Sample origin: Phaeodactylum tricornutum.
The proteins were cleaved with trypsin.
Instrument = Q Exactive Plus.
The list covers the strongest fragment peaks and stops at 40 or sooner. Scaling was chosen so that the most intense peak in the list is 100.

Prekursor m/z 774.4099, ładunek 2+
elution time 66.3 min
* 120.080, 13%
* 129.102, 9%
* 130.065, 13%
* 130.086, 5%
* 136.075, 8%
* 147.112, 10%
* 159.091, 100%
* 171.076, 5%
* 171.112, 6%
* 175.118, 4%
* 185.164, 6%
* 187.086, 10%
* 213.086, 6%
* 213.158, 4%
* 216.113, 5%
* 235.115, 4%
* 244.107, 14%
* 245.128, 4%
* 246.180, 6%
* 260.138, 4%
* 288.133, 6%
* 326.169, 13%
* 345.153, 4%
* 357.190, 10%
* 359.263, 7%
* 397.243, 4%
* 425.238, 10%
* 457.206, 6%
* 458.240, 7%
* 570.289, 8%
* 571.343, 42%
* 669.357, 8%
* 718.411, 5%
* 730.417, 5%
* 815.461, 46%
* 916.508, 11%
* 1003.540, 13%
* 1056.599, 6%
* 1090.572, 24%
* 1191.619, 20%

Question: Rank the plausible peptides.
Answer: LGWTSSTPFPDLVK (confident, 99%)

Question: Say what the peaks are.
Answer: 147.112 -> y1, 246.180 -> y2, 359.263 -> y3, 571.343 -> y5, 718.411 -> y6, 815.461 -> y7, 916.508 -> y8, 1003.540 -> y9, 1090.572 -> y10, 1191.619 -> y11, 171.112 -> b2, 357.190 -> b3, 458.240 -> b4, 129.102 -> y1-H2O, 130.086 -> y1-NH3, 185.164 -> internal-LV-CO, 213.086 -> internal-PD, 213.158 -> internal-LV, 216.113 -> internal-GW-CO, 244.107 -> internal-GW, 245.128 -> internal-PF, 260.138 -> internal-WT-CO, 288.133 -> internal-WT, 326.169 -> internal-PDL, 345.153 -> internal-GWT, 425.238 -> internal-PDLV, 457.206 -> internal-PFPD, 570.289 -> internal-PFPDL, 669.357 -> internal-PFPDLV, 120.080 -> immonium F, 159.091 -> immonium W